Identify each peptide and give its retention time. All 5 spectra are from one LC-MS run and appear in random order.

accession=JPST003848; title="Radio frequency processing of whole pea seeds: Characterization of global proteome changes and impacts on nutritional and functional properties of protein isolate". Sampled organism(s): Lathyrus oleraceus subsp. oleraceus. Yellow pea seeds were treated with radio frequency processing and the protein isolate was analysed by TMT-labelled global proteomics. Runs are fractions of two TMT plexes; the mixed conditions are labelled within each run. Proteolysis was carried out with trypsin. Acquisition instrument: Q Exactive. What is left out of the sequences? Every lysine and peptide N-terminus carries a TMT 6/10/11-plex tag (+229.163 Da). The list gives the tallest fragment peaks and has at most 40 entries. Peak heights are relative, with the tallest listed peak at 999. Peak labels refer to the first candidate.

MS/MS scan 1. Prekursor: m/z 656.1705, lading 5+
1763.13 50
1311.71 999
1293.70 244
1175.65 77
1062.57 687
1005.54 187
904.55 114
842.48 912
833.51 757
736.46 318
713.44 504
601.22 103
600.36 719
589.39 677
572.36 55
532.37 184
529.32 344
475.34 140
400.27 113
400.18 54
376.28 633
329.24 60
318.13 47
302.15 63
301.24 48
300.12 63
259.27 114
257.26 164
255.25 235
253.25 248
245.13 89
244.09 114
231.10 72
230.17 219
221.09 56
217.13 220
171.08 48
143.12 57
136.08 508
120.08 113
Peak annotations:
  376.28 y1
  475.34 y2
  532.37 y3
  589.39 y4
  736.46 y5
  833.51 y6
  904.55 y7
  329.24 b1
  400.27 b2
  529.32 b3
  600.36 b4
  713.44 b5
  842.48 b6
  1005.54 b7
  1062.57 b8
  1175.65 b9
  572.36 y4-NH3
  301.24 a1
  217.13 int(PF-CO)
  221.09 int(YG)
  231.10 int(TE)
  244.09 int(NE)
  245.13 int(PF)
  300.12 int(STE-H2O)
  302.15 int(PFG)
  318.13 int(STE)
  400.18 int(NEGV)
  120.08 immonium F
  136.08 immonium Y
  230.17 whole tag
Call: VAEALEYGLVGINEGVISTEVAPFGGVK (99%)
Elution time: 98.0 minutes

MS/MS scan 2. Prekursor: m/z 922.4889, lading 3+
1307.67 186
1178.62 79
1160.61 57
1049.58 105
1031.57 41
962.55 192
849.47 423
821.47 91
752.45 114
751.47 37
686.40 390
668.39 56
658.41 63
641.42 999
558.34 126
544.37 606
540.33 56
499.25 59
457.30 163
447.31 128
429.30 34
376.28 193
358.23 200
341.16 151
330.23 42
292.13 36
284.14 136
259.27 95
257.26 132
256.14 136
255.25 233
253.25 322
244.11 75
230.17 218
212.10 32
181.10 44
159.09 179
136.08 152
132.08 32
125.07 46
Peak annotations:
  376.28 y1
  447.31 y2
  544.37 y3
  641.42 y4
  358.23 b1
  457.30 b2
  558.34 b3
  686.40 b4
  849.47 b5
  962.55 b6
  1049.58 b7
  1178.62 b8
  1307.67 b9
  752.45 y5-NH3
  540.33 b3-H2O
  668.39 b4-H2O
  1031.57 b7-H2O
  1160.61 b8-H2O
  330.23 a1
  429.30 a2
  658.41 a4
  821.47 a5
  244.11 int(WG)
  256.14 int(PW-CO)
  284.14 int(PW)
  292.13 int(QY)
  341.16 int(PWG)
  136.08 immonium Y
  159.09 immonium W
  230.17 whole tag
Call: QVTQYISEEPWGWYQPPAK (99%)
Elution time: 75.4 minutes

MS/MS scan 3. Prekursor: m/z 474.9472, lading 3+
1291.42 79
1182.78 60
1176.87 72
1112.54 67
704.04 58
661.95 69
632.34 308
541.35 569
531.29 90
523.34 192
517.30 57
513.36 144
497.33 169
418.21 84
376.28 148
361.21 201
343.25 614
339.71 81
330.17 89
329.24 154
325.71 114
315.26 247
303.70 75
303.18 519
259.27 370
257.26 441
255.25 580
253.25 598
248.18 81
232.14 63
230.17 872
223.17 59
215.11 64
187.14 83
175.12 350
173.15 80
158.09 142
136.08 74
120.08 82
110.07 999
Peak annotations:
  175.12 y1
  232.14 y2
  303.18 y3
  418.21 y4
  531.29 y5
  632.34 y6
  343.25 b1
  541.35 b3
  339.71 b4++
  158.09 y1-NH3
  215.11 y2-NH3
  523.34 b3-H2O
  315.26 a1
  513.36 a3
  330.17 int(TID)
  110.07 immonium H
  230.17 whole tag
Call: LPTHITIDAGR (99%)
Elution time: 45.9 minutes

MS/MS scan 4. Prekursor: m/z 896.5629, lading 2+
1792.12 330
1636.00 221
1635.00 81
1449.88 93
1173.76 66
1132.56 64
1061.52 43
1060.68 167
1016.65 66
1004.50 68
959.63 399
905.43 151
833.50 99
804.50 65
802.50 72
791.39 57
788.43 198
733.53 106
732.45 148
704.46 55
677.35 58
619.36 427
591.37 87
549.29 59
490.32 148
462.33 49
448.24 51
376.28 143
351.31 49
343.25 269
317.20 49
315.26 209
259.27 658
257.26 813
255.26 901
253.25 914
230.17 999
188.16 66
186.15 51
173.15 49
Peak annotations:
  376.28 y1
  733.53 y2
  959.63 y4
  1060.68 y5
  1173.76 y6
  1449.88 y8
  343.25 b1
  490.32 b2
  619.36 b3
  732.45 b4
  833.50 b5
  315.26 a1
  462.33 a2
  591.37 a3
  704.46 a4
  1792.12 precursor
  230.17 whole tag
Call: LFEITPEKK (99%)
Apparently also in the isolation window: SMTQNNVGALVVVKPGEEK, charge 3, m/z 896.52; its peaks: b2 448.24, b3 549.29, b4 677.35, y5 788.43, b5 791.39, b6 905.43, b7 1004.50, b8 1061.52, b9 1132.56
Elution time: 54.9 minutes

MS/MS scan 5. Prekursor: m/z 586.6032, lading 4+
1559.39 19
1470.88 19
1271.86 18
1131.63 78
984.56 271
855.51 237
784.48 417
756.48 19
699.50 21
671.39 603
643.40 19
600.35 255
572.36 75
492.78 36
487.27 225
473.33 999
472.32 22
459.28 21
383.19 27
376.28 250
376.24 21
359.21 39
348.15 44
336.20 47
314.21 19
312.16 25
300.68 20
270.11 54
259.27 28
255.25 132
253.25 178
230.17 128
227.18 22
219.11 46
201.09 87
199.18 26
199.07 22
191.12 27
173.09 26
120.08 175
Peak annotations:
  376.28 y1
  473.33 y2
  699.50 y4
  359.21 b1
  487.27 b2
  600.35 b3
  671.39 b4
  784.48 b5
  855.51 b6
  984.56 b7
  1131.63 b8
  1470.88 y11-H2O
  459.28 a2
  572.36 a3
  643.40 a4
  756.48 a5
  173.09 int(AE-CO)
  191.12 int(FA-CO)
  199.18 int(LL-CO)
  201.09 int(AE)
  219.11 int(FA)
  227.18 int(LL)
  314.21 int(SLL)
  348.15 int(AEF)
  120.08 immonium F
  230.17 whole tag
Call: EQLAIAEFAESLLIIPK (99%)
Elution time: 104.4 minutes